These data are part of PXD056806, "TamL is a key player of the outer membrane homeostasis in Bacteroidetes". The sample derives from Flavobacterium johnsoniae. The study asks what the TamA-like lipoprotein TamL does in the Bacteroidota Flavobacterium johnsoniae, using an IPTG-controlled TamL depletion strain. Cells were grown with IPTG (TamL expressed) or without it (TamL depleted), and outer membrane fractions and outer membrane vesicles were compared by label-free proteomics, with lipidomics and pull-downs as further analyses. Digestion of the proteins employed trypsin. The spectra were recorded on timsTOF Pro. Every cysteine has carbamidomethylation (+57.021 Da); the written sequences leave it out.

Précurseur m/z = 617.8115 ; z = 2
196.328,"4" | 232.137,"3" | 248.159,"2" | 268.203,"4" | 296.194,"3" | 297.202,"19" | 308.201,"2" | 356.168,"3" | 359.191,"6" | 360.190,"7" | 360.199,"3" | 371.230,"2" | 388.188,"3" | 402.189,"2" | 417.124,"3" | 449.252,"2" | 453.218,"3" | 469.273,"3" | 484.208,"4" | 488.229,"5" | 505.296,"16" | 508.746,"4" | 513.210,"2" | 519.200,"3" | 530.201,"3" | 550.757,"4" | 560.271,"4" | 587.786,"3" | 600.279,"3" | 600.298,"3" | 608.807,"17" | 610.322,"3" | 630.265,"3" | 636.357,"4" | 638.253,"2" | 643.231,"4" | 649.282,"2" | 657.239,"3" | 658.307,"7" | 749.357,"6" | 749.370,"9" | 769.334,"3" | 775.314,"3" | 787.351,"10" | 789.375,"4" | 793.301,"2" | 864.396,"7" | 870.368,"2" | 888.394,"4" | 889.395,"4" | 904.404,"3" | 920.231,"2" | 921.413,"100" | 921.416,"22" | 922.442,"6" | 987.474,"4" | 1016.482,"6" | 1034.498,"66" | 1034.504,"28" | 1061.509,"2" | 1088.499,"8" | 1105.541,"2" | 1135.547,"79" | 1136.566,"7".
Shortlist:
* VTLGDDEKETK [99%]
Modified residues: none; Molecular formula: C51H87N13O22; Calculated mass: 1233.6089 Da; Error: -0.3 ppm; Share of listed intensity explained: 46%; From protein: Aminopeptidase N (SAMN05444388_101383, A0A1M5GEV9); Location: 87-97
Ion assignments: {"248.159": "y2", "505.296": "y4", "749.370": "y6", "864.396": "y7", "921.416": "y8", "1034.498": "y9", "1135.547": "y10", "371.230": "b4", "987.474": "b9", "1088.499": "b10", "359.191": "y3-H2O", "904.404": "y8-NH3", "1016.482": "y9-H2O", "508.746": "y9-H2O++", "296.194": "b3-H2O", "608.807": "precursor-H2O++", "417.124": "internal-GDDE"}